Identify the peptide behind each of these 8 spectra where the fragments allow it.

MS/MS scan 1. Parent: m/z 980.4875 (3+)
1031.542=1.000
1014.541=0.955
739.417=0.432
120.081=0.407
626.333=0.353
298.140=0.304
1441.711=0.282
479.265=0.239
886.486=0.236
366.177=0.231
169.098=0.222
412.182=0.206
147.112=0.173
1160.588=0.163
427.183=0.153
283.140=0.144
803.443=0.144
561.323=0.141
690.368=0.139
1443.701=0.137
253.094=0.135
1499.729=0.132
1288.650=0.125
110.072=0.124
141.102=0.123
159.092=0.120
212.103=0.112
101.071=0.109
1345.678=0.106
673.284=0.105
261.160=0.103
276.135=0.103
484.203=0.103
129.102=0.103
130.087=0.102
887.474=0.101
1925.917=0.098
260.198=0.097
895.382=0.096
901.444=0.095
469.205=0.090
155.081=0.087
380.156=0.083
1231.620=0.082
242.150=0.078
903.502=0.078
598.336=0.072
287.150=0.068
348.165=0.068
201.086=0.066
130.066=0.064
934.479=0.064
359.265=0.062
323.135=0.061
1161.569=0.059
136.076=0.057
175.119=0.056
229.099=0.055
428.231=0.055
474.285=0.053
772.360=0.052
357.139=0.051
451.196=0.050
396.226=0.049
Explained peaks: y1 +K at 147.112; y2 +L at 260.198; y3 +V at 359.265; y4 +D at 474.285; y5 +S at 561.323; y6 +E at 690.368; y7 +L at 803.443; y8 +M at 934.479; y9 +P at 1031.542; y10 +E at 1160.588; y11 +A at 1231.620; y12 +G at 1288.650; y13 +G at 1345.678; y15 +GP at 1499.729; y19 at 1925.917; b2 +HD at 253.094; b3 +L at 366.177; b4 +L at 479.265; b5 +F at 626.333; b6 +L at 739.417; b7 +F at 886.486; b8 +Q at 1014.541; y1-H2O at 129.102; y1-NH3 at 130.087; b3-H2O at 348.165; a5 at 598.336; int(PA-CO) at 141.102; int(GP) at 155.081; int(PA) at 169.098; int(AE) at 201.086; int(GPG) at 212.103; int(PM) at 229.099; int(LF) at 261.160; int(FQ) at 276.135; int(PGGA) at 283.140; int(PAE) at 298.140; int(PGGAE) at 412.182; int(PAEE) at 427.183; int(PAEEG) at 484.203; int(PMLESD) at 673.284; Q immonium at 101.071; H immonium at 110.072; F immonium at 120.081
Top candidate: HDLLFLFQPAEEGPGGAEPMLESDVLK, probability 0.99

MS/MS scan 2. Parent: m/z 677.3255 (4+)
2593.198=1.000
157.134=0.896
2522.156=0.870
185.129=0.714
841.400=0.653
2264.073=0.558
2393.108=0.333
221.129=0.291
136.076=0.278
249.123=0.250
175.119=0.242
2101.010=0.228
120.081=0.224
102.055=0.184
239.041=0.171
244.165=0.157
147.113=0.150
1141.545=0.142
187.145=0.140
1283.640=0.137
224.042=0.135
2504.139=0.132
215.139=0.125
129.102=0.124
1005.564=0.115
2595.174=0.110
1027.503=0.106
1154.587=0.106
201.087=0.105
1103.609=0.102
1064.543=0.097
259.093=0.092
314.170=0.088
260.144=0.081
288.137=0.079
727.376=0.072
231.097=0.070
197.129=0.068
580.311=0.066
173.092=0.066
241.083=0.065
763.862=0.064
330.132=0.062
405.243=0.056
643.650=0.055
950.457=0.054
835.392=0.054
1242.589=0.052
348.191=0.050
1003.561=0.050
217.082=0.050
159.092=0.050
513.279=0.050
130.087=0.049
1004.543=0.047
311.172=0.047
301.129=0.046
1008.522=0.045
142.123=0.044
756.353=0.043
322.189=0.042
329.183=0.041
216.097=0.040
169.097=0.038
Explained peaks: y1 +R at 175.119; y2 +F at 322.189; y6^2 at 405.243; y8^2 +SE at 513.279; y9 +E at 1154.587; y10 +E at 1283.640; y12^2 +NE at 763.862; y17 at 2101.010; y18 +Y at 2264.073; y19 +E at 2393.108; y20 +E at 2522.156; y21 +A at 2593.198; b2 +LA at 185.129; b3 +E at 314.170; y8-NH3 at 1008.522; y20-H2O at 2504.139; a2 at 157.134; int(AE-CO) at 173.092; int(AE) at 201.087; int(ES) at 217.082; int(EE-CO) at 231.097; int(EE-H2O) at 241.083; int(EE) at 259.093; int(AEE) at 330.132; E immonium at 102.055; F immonium at 120.081; Y immonium at 136.076
Top candidate: LAEEYGDRFVNEEESERLAFFR, probability 0.99

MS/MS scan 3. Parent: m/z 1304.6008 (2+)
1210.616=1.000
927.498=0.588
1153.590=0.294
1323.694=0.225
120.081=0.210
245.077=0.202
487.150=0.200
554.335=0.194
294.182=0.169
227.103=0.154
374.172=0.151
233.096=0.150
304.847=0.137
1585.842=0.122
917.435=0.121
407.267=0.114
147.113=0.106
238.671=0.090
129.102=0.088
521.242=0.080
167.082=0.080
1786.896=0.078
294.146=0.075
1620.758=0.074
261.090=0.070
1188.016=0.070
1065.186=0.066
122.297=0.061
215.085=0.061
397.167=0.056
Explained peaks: y1 +K at 147.113; y2 +F at 294.182; y3 +L at 407.267; y4 +F at 554.335; y7 +PEF at 927.498; y9 +PE at 1153.590; y10 +G at 1210.616; y11 +L at 1323.694; y15 at 1786.896; b2 +EM at 261.090; y1-H2O at 129.102; b4-H2O at 487.150; a2 at 233.096; int(PE) at 227.103; int(ED) at 245.077; int(PEF) at 374.172; int(PEFF) at 521.242; F immonium at 120.081
Top candidate: EMEDLGFSDFNLGPEPEFFLFK, probability 0.90

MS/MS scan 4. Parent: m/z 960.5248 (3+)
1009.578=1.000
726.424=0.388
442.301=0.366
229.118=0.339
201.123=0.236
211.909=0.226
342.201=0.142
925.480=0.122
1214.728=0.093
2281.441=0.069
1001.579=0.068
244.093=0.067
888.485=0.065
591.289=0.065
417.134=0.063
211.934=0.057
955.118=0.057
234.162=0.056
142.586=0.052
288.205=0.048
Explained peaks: y2 +LR at 288.205; y7 at 726.424; y10 +PSV at 1009.578; b8 at 888.485; b9 +I at 1001.579; int(DQ) at 244.093; int(PDHIQ) at 591.289
Top candidate: AIPDHIQIIIVGDEDQLPSVGPGQVLR, probability 0.60

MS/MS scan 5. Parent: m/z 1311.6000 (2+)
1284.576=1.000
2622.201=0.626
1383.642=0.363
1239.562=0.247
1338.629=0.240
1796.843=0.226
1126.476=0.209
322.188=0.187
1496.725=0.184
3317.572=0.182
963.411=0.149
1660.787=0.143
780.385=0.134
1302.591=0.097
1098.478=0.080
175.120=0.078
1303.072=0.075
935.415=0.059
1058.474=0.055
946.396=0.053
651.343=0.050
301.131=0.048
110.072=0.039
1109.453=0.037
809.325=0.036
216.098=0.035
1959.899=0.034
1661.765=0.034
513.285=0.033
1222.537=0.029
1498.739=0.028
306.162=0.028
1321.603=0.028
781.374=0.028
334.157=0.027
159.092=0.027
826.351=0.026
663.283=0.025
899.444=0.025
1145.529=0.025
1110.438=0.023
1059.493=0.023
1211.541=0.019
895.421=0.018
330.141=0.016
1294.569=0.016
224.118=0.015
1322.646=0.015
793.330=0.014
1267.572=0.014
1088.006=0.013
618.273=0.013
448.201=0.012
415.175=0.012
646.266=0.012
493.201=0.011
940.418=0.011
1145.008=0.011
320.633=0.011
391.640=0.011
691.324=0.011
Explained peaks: y1 +R at 175.120; y2 +F at 322.188; y5 +SIE at 651.343; y6 +E at 780.385; y7 +D at 895.421; y8 +Y at 1058.474; y10 +PE at 1284.576; y11 +V at 1383.642; y12 +I at 1496.725; y14 +HY at 1796.843; y15 +Y at 1959.899; y17^2 +TN at 1088.006; y18^2 +N at 1145.008; b2 +WF at 334.157; b3 +N at 448.201; b5 +TN at 663.283; b6 +Y at 826.351; b7 +H at 963.411; b8 +Y at 1126.476; b9 +I at 1239.562; b10 +V at 1338.629; y10-NH3 at 1267.572; b5-NH3 at 646.266; b6-NH3 at 809.325; b7-NH3 at 946.396; b8-NH3 at 1109.453; b9-NH3 at 1222.537; b10-NH3 at 1321.603; a2 at 306.162; a7 at 935.415; a8 at 1098.478; parent-H2O^2 at 1302.591; parent-NH3^2 at 1303.072; parent at 2622.201; int(NT) at 216.098; int(YH) at 301.131; int(NTN) at 330.141; int(NYH) at 415.175; int(NTNY) at 493.201; int(HYIV) at 513.285; H immonium at 110.072; W immonium at 159.092
Top candidate: WFNTNYHYIVPEYDESIEFR, probability 0.99

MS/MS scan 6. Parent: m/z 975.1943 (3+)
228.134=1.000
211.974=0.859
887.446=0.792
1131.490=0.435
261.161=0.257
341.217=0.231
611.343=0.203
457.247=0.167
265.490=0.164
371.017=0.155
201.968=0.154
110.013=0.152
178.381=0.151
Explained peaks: y8 at 887.446; b2 +LN at 228.134; b3 +I at 341.217; b6 +AQA at 611.343; int(IF) at 261.161
Top candidate: LNIAQAIFEKPDILLLDEPTNAIDEK, probability 0.60

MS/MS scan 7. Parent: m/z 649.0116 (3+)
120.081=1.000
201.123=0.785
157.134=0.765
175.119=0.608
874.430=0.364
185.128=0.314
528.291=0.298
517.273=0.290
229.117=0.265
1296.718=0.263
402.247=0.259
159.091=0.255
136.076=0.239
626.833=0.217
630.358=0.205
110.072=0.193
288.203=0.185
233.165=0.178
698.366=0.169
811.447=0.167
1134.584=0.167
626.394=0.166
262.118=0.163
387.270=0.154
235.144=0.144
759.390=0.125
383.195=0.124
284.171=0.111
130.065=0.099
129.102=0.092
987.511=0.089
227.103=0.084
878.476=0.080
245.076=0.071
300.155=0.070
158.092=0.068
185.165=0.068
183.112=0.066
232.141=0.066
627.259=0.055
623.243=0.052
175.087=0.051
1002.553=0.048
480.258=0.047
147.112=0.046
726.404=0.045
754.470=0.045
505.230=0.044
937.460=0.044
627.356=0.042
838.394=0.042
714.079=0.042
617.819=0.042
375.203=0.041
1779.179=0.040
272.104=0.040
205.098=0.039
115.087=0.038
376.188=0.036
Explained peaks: y1 +R at 175.119; y2 +G at 232.141; y4 +AV at 402.247; y5 +D at 517.273; y6 +I at 630.358; y8 +DE at 874.430; y9 +I at 987.511; y10 +F at 1134.584; b6 at 698.366; b7 +I at 811.447; y1-NH3 at 158.092; int(IDA) at 300.155; int(FID) at 376.188; int(FIDE) at 505.230; F immonium at 120.081
Top candidate: KNAPC[+71.0371]LIFIDEIDAVGR, probability 0.90

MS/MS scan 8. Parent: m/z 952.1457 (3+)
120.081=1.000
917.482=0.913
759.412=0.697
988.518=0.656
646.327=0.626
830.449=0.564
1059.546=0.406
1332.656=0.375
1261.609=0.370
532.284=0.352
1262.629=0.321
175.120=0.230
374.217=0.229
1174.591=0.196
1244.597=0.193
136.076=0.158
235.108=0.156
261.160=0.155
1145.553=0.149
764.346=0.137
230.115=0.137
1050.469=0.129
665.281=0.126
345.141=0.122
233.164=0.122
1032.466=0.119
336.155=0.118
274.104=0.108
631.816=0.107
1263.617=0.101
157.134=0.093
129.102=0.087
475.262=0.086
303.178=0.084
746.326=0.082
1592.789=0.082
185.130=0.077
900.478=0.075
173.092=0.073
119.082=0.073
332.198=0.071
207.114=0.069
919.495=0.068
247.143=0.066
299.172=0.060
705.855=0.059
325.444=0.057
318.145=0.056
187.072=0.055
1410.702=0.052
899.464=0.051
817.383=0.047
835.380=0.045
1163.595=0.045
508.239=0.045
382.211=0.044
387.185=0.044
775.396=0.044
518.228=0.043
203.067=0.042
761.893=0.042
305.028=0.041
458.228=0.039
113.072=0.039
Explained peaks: y1 +R at 175.120; y2 +Q at 303.178; y3 +A at 374.217; y4 +T at 475.262; y5 +G at 532.284; y6 +N at 646.327; y7 +I at 759.412; y8 +A at 830.449; y9 +S at 917.482; y10 +A at 988.518; y11 +A at 1059.546; y12 +D at 1174.591; y13 +S at 1261.609; y14 +A at 1332.656; y16 +FL at 1592.789; b2 +YA at 235.108; b3 +T at 336.155; b6 +AEE at 665.281; b7 +V at 764.346; b8 +A at 835.380; b10 +NT at 1050.469; b12 +IV at 1262.629; y9-H2O at 899.464; b3-H2O at 318.145; b5-H2O at 518.228; b7-H2O at 746.326; b8-H2O at 817.383; b10-H2O at 1032.466; b11-H2O at 1145.553; a2 at 207.114; int(LA-CO) at 157.134; int(AT) at 173.092; int(LA) at 185.130; int(DA) at 187.072; int(SD) at 203.067; int(AAS) at 230.115; int(FL-CO) at 233.164; int(VF) at 247.143; int(FL) at 261.160; int(ASD) at 274.104; int(AIN) at 299.172; int(FLA) at 332.198; int(ASDA) at 345.141; int(LASD) at 387.185; F immonium at 120.081; Y immonium at 136.076
Top candidate: YATAEEVANTIVFLASDAASAINGTAQR, probability 0.99

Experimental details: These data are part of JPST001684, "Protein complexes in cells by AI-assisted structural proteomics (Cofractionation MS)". Sample: Bacillus subtilis subsp. subtilis str. 168. Digestion: trypsin. Which instrument? Q Exactive.